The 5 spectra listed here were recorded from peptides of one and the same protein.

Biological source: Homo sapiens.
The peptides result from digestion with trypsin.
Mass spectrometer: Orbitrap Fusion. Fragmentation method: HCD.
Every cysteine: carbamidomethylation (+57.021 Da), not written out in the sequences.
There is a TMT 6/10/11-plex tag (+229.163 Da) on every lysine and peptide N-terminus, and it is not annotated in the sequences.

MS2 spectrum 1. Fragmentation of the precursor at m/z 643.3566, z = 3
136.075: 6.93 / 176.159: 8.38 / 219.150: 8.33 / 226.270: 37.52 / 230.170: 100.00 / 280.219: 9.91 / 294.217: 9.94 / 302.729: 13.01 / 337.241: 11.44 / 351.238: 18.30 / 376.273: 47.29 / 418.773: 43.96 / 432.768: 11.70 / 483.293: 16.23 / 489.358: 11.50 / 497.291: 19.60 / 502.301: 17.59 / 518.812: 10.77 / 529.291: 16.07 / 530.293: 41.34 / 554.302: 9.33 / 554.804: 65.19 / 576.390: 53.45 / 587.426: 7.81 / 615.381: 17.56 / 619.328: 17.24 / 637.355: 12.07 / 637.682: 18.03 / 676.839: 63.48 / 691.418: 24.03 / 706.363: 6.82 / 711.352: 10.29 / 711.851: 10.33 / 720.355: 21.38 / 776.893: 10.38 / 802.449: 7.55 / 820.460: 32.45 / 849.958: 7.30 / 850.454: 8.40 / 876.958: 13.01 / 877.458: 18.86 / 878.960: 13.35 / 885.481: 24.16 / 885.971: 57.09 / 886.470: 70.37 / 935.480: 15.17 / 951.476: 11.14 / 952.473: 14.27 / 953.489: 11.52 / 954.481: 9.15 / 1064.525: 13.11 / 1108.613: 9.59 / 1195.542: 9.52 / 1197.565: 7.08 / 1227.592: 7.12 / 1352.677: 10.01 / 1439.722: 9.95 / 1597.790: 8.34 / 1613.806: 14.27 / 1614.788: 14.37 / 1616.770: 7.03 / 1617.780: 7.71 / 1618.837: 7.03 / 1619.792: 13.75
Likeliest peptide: KNYEDEDSLK, probability 0.99
Peaks accounted for: 376.273: y1; 489.358: y2; 576.390: y3; 691.418: y4; 820.460: y5; 935.480: y6; 1064.525: y7; 1227.592: y8; 587.426: b1; 294.217: b1^2; 351.238: b2^2; 432.768: b3^2; 497.291: b4^2; 554.804: b5^2; 619.328: b6^2; 1352.677: b7; 676.839: b7^2; 720.355: b8^2; 776.893: b9^2; 802.449: y5-H2O; 711.352: b8-H2O^2; 637.355: precursor-H2O^3; 637.682: precursor-NH3^3; 136.075: imm(Y); 230.170: whole tag; 711.851: b8-H2O^2 isotope

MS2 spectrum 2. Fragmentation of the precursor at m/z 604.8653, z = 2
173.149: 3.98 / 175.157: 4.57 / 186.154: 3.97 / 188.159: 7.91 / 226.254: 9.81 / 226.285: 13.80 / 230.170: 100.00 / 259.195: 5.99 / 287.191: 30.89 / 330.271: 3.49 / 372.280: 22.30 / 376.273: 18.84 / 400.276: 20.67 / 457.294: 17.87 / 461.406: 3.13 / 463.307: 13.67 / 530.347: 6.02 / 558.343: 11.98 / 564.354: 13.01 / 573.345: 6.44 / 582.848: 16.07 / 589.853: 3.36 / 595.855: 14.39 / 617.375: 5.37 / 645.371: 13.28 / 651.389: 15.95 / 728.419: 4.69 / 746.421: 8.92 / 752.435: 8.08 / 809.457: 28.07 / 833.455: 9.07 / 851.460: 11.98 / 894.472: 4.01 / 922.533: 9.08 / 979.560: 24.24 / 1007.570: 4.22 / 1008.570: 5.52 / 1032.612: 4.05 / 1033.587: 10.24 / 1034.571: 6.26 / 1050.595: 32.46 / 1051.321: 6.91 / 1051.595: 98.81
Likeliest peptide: GLGTSTSK, probability 0.99
Peaks accounted for: 376.273: y1; 463.307: y2; 564.354: y3; 651.389: y4; 752.435: y5; 809.457: y6; 922.533: y7; 287.191: b1; 400.276: b2; 457.294: b3; 558.343: b4; 645.371: b5; 746.421: b6; 833.455: b7; 728.419: b6-H2O; 259.195: a1; 372.280: a2; 530.347: a4; 595.855: precursor-H2O^2; 230.170: whole tag

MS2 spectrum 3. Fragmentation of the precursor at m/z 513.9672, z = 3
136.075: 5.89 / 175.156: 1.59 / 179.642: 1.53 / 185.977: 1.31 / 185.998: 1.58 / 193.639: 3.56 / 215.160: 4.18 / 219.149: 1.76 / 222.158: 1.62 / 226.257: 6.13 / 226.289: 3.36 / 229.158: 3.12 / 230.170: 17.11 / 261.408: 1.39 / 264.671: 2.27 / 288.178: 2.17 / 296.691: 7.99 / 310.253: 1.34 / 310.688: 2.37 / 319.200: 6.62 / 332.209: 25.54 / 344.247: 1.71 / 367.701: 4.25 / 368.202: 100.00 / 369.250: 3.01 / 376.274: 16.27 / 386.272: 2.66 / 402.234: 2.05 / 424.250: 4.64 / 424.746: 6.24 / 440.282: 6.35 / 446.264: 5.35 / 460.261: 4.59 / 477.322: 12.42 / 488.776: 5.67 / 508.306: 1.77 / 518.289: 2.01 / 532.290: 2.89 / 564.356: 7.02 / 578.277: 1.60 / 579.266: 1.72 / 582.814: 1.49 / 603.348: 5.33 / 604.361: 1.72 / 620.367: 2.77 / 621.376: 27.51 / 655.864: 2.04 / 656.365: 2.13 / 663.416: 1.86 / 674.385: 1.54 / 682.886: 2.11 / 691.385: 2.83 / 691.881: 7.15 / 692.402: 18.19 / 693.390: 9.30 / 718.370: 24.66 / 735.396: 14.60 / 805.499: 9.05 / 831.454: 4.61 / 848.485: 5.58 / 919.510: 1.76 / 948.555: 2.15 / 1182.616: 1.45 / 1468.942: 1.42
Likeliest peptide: RAYDIAGSTK, probability 0.99
Peaks accounted for: 376.274: y1; 477.322: y2; 564.356: y3; 621.376: y4; 692.402: y5; 805.499: y6; 386.272: b1; 193.639: b1^2; 229.158: b2^2; 620.367: b3; 310.688: b3^2; 735.396: b4; 368.202: b4^2; 848.485: b5; 424.746: b5^2; 919.510: b6; 460.261: b6^2; 488.776: b7^2; 532.290: b8^2; 582.814: b9^2; 440.282: b2-NH3; 603.348: b3-NH3; 718.370: b4-NH3; 831.454: b5-NH3; 136.075: imm(Y); 230.170: whole tag

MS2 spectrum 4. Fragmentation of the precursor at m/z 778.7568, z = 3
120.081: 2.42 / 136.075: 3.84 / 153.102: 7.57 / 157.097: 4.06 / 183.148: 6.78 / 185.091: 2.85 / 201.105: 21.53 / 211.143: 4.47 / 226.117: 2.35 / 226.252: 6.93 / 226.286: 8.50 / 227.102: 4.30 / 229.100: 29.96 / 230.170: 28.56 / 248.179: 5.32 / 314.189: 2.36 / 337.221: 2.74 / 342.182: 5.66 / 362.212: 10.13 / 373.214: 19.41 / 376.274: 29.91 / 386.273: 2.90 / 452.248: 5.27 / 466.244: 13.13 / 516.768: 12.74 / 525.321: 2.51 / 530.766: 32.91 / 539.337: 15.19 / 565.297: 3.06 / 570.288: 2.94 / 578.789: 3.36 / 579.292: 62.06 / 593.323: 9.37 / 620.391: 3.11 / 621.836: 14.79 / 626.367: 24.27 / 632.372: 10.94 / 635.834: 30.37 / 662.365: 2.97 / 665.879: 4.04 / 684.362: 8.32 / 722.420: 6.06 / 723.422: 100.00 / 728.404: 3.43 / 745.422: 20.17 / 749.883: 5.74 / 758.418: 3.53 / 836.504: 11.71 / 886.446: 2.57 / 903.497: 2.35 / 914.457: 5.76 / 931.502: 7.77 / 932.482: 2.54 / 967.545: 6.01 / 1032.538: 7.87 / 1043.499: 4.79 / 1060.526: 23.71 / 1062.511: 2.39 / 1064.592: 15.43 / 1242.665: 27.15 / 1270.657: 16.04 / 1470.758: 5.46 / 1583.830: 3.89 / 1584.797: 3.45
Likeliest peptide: RLMDGEEPLPMLPSYK, probability 0.99
Peaks accounted for: 376.274: y1; 539.337: y2; 626.367: y3; 723.422: y4; 362.212: y4^2; 836.504: y5; 967.545: y6; 1064.592: y7; 386.273: b1; 745.422: b4; 373.214: b4^2; 466.244: b6^2; 1060.526: b7; 530.766: b7^2; 579.292: b8^2; 1270.657: b9; 635.834: b9^2; 684.362: b10^2; 749.883: b11^2; 728.404: b4-NH3; 914.457: b6-NH3; 1043.499: b7-NH3; 570.288: b8-H2O^2; 1242.665: a9; 157.097: internal-PS-CO; 183.148: internal-PL-CO; 185.091: internal-PS; 201.105: internal-PM-CO; 211.143: internal-PL; 227.102: internal-EP; 229.100: internal-PM; 342.182: internal-LPM; 136.075: imm(Y); 230.170: whole tag

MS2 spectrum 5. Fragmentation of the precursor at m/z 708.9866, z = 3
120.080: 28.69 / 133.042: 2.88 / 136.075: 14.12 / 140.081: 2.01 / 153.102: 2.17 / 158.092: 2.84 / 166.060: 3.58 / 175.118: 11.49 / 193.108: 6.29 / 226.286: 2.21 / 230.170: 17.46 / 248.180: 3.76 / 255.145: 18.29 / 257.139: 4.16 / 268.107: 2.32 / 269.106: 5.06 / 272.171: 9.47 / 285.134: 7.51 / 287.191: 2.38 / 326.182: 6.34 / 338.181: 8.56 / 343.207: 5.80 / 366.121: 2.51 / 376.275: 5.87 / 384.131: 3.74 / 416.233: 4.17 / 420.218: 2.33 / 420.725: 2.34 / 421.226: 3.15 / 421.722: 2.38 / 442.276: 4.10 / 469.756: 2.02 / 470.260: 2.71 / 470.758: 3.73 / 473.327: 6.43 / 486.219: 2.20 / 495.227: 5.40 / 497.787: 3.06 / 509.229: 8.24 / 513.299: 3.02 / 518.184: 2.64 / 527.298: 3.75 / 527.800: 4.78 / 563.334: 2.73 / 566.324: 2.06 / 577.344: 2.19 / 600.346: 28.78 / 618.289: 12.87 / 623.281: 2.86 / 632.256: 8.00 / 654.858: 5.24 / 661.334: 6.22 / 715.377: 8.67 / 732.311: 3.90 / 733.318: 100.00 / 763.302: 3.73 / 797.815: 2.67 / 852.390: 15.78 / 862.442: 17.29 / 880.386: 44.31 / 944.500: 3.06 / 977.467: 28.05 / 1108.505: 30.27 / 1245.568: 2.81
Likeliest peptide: GESDDFHMDFDSAVAPR, probability 0.99
Peaks accounted for: 175.118: y1; 272.171: y2; 343.207: y3; 442.276: y4; 600.346: y6; 715.377: y7; 862.442: y8; 977.467: y9; 1108.505: y10; 1245.568: y11; 623.281: y11^2; 287.191: b1; 416.233: b2; 618.289: b4; 733.318: b5; 880.386: b6; 509.229: b7^2; 632.256: b9^2; 763.302: b11^2; 158.092: y1-NH3; 255.145: y2-NH3; 326.182: y3-NH3; 797.815: b12-H2O^2; 852.390: a6; 257.139: internal-FH-CO; 269.106: internal-HM; 285.134: internal-FH; 384.131: internal-HMD; 120.080: imm(F); 230.170: whole tag

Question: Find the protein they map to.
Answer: DNA topoisomerase 2-alpha (TOP2A, P11388).